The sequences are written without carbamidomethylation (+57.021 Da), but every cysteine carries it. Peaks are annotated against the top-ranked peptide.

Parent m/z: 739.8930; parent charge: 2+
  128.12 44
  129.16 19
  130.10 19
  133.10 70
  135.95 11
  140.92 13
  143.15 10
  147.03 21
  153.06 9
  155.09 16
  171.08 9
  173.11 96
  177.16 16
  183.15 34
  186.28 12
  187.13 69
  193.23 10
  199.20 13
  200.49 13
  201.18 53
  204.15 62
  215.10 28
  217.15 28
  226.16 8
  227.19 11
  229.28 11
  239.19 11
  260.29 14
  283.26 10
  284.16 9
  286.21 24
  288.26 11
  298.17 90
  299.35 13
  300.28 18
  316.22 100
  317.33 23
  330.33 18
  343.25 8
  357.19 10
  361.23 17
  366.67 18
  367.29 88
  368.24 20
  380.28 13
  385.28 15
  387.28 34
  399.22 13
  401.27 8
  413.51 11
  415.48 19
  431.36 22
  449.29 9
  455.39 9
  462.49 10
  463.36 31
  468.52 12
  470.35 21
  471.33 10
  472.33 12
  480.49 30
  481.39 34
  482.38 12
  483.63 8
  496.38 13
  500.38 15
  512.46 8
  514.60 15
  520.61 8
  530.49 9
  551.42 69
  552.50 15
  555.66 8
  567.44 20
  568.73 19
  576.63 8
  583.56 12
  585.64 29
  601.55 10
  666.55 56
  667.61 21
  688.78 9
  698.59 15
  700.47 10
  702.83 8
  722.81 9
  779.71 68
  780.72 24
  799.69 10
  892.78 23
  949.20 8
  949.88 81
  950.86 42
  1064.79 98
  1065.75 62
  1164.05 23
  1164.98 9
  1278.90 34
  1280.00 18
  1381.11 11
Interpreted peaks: 204.15 is y2 | 367.29 is y3 | 480.49 is y4 | 551.42 is y5 | 666.55 is y6 | 779.71 is y7 | 892.78 is y8 | 949.88 is y9 | 1064.79 is y10 | 1278.90 is y12 | 201.18 is b2 | 316.22 is b3 | 415.48 is b4 | 530.49 is b5 | 700.47 is b7 | 186.28 is y2-H2O | 462.49 is y4-H2O | 512.46 is b5-H2O | 173.11 is a2 | 288.26 is a3 | 368.24 is y3 isotope | 552.50 is y5 isotope | 667.61 is y6 isotope | 780.72 is y7 isotope | 950.86 is y9 isotope | 1065.75 is y10 isotope | 1280.00 is y12 isotope
Putative peptide: VTDVDGLLDALYGK
Confidence: 99%
Lower-ranked matches: none in contention
Mods: none | Calculated monoisotopic mass: 1477.7664 Da | Precursor mass error: +3.4 ppm | Matched intensity: 47% | Bond coverage: 11 of 13 | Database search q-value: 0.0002 | Source protein: Apoptosis-associated speck-like protein containing a CARD (PYCARD, A0A0B8RTB5) | Precursor neutral mass: 1477.771 Da | Residues whose order the peaks leave open: V1-T2, G13-K14

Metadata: Sample from Sus scrofa domesticus. Conditions of this sample: strain: Yorkshire; material: seminal plasma extracellular vesicles; extract: ultracentrifugation-isolated vesicles, urea lysis, FASP trypsin digest. The peptides result from digestion with trypsin. Tandem mass spectra were obtained on Orbitrap Fusion by means of HCD fragmentation. The fragment scans are low resolution (about ±0.5 m/z).